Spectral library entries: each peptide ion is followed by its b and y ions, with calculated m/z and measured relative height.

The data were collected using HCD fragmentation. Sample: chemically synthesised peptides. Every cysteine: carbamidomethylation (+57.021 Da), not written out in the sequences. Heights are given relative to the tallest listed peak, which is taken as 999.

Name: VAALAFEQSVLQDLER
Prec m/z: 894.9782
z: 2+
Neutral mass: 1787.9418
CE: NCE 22
171.113, 60 <b2>
175.119, 180 <y1>
242.150, 360 <b3>
304.162, 230 <y2>
355.234, 370 <b4>
417.246, 160 <y3>
426.271, 569 <b5>
532.273, 679 <y4>
573.340, 410 <b6>
660.331, 759 <y5>
682.346, 50 <y11++>
702.382, 360 <b7>
717.865, 70 <y12++>
773.415, 999 <y6>
774.407, 450 <y13++>
809.925, 260 <y14++>
830.441, 400 <b8>
845.444, 30 <y15++>
872.484, 420 <y7>
917.473, 210 <b9>
959.516, 779 <y8>
1016.541, 230 <b10>
1087.574, 579 <y9>
1129.625, 250 <b11>
1216.617, 649 <y10>
1257.684, 190 <b12>
1363.685, 859 <y11>
1372.711, 70 <b13>
1434.722, 509 <y12>
1485.795, 60 <b14>
1547.806, 40 <y13>
1614.837, 60 <b15>
1618.844, 10 <y14>

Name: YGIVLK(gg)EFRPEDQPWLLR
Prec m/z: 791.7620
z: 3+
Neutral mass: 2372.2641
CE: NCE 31
175.119, 60 <y1>
221.092, 150 <b2>
288.203, 20 <y2>
334.176, 280 <b3>
433.245, 90 <b4>
546.329, 20 <b5>
577.304, 20 <y9++>
610.843, 50 <b9++>
655.354, 120 <y10++>
684.419, 60 <y5>
728.888, 230 <y11++>
793.410, 340 <y12++>
812.478, 200 <y6>
914.479, 679 <y13++>
917.509, 30 <b7>
927.505, 20 <y7>
971.021, 999 <y14++>
1020.555, 819 <y15++>
1064.578, 20 <b8>
1077.097, 120 <y16++>
1105.608, 170 <y17++>
1153.600, 120 <y9>

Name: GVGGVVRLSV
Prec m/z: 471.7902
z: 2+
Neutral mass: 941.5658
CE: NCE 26
118.086, 30 <y1>
157.097, 310 <b2>
205.118, 150 <y2>
214.119, 80 <b3>
271.140, 90 <b4>
313.193, 20 <b7++>
336.724, 20 <y6++>
370.208, 90 <b5>
393.745, 70 <y8++>
413.251, 30 <b9++>
443.279, 40 <y9++>
469.277, 30 <b6>
474.303, 100 <y4>
573.372, 400 <y5>
625.378, 30 <b7>
672.440, 80 <y6>
729.462, 120 <y7>
738.462, 50 <b8>
786.483, 999 <y8>
825.494, 30 <b9>

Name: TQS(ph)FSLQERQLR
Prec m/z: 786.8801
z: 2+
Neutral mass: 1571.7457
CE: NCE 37
175.119, 999 <y1>
230.114, 350 <b2>
288.203, 200 <y2>
415.236, 90 <y6++>
416.262, 380 <y3>
471.778, 200 <y7++>
515.294, 260 <y8++>
572.363, 320 <y4>
588.828, 689 <y9++>
829.464, 90 <y6>
1029.580, 110 <y8>
1176.648, 60 <y9>

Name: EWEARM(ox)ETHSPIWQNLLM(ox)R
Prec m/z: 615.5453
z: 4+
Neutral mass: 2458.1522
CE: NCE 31
175.119, 197 <y1>
274.665, 30 <y4++>
322.154, 227 <y2>
435.238, 969 <y3>
548.323, 303 <y4>
593.751, 121 <b9++>
599.939, 45 <b14+++>
637.267, 288 <b10++>
662.365, 620 <y5>
685.793, 151 <b11++>
705.869, 30 <y11++>
742.335, 999 <b12++>
756.393, 151 <y12++>
790.424, 166 <y6>
820.914, 45 <y13++>
835.375, 348 <b13++>
899.404, 182 <b14++>
948.388, 61 <b7>
956.426, 272 <b15++>
976.503, 76 <y7>
1186.495, 30 <b9>
1273.527, 91 <b10>

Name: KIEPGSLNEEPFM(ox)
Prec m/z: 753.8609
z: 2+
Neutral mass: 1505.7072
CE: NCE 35
166.053, 639 <y1>
242.186, 30 <b2>
313.122, 519 <y2>
371.229, 210 <b3>
410.174, 999 <y3>
484.756, 10 <b9++>
525.303, 10 <b5>
539.217, 20 <y4>
612.335, 30 <b6>
725.419, 50 <b7>
839.462, 30 <b8>
968.505, 50 <b9>
1097.547, 150 <b10>
1136.493, 20 <y10>
1341.668, 10 <b12>

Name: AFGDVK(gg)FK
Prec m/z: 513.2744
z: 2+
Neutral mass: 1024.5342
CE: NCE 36
147.113, 170 <y1>
219.113, 250 <b2>
276.134, 50 <b3>
294.181, 240 <y2>
391.161, 50 <b4>
536.319, 440 <y3>
635.388, 320 <y4>
750.414, 250 <y5>
807.436, 999 <y6>
954.504, 50 <y7>

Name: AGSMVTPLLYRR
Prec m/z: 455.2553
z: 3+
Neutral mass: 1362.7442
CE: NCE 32
129.066, 130 <b2>
175.119, 190 <y1>
216.098, 130 <b3>
304.187, 10 <y4++>
331.220, 10 <y2>
360.729, 20 <y5++>
409.256, 589 <y6++>
459.780, 629 <y7++>
494.283, 40 <y3>
509.314, 999 <y8++>
574.834, 370 <y9++>
607.367, 30 <y4>
618.350, 320 <y10++>
646.861, 390 <y11++>
720.452, 20 <y5>
817.504, 120 <y6>
918.552, 80 <y7>
1017.620, 10 <y8>

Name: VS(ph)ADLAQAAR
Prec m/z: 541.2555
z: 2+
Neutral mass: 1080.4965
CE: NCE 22
175.119, 120 <y1>
246.156, 130 <y2>
267.074, 250 <b2>
315.190, 50 <y6++>
317.193, 340 <y3>
445.252, 609 <y4>
453.138, 160 <b4>
516.289, 999 <y5>
566.222, 80 <b5>
629.373, 400 <y6>
637.259, 40 <b6>
744.400, 420 <y7>
815.437, 380 <y8>
982.435, 300 <y9>

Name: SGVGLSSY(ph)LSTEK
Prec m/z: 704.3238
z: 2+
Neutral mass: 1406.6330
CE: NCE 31
145.061, 40 <b2>
147.113, 50 <y1>
244.129, 110 <b3>
276.155, 30 <y2>
301.151, 240 <b4>
377.203, 70 <y3>
414.235, 90 <b5>
464.235, 150 <y4>
497.710, 70 <y8++>
501.267, 10 <b6>
554.252, 20 <y9++>
577.319, 100 <y5>
582.763, 20 <y10++>
632.297, 30 <y11++>
820.349, 110 <y6>
907.381, 300 <y7>
994.413, 999 <y8>
1107.497, 150 <y9>
1164.518, 500 <y10>

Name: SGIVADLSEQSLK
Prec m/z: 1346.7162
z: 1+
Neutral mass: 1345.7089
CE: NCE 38
147.113, 210 <y1>
258.145, 999 <b3>
260.197, 140 <y2>
347.229, 250 <y3>
357.213, 330 <b4>
428.250, 170 <b5>
475.287, 130 <y4>
543.277, 230 <b6>
604.330, 80 <y5>
656.361, 50 <b7>
691.362, 190 <y6>
743.393, 30 <b8>
804.446, 110 <y7>
990.510, 40 <y9>

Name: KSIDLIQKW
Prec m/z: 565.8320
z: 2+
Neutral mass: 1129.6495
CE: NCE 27
205.097, 346 <y1>
216.134, 103 <b2>
329.218, 77 <b3>
333.192, 525 <y2>
444.245, 269 <b4>
461.251, 205 <y3>
557.329, 999 <b5>
574.335, 128 <y4>
670.413, 576 <b6>
687.419, 231 <y5>
798.472, 781 <b7>
802.446, 179 <y6>
915.530, 154 <y7>
926.567, 436 <b8>
1002.562, 576 <y8>

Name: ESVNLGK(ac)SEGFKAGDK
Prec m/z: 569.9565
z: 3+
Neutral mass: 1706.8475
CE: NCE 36
147.113, 260 <y1>
217.082, 190 <b2>
262.140, 50 <y2>
319.161, 170 <y3>
361.695, 30 <y7++>
390.198, 300 <y4>
469.733, 150 <y9++>
518.293, 180 <y5>
554.785, 260 <y10++>
583.296, 589 <y11++>
639.838, 140 <y12++>
665.362, 90 <y6>
696.859, 180 <y13++>
722.383, 420 <y7>
851.426, 290 <y8>
938.458, 999 <y9>
1108.563, 40 <y10>
1165.585, 380 <y11>